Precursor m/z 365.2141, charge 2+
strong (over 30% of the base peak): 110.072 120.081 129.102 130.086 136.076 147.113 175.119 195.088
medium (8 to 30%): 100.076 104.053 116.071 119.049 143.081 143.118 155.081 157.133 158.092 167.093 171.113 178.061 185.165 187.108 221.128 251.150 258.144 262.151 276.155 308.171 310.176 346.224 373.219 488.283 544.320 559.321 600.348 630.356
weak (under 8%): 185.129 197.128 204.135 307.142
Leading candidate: VAAE[Methyl]LGR, 0.40
Neutral mass: 728.414 Da
Ion assignments: 175.119 y1 | 488.283 y4 | 559.321 y5 | 630.356 y6 | 171.113 b2 | 158.092 y1-17 | 143.118 a2

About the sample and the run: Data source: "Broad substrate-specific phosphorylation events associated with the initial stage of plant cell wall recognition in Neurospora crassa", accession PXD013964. Biological source: Neurospora crassa. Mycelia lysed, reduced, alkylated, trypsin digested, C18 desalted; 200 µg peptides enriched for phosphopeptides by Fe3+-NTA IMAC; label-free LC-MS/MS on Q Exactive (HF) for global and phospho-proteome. The digestion used trypsin.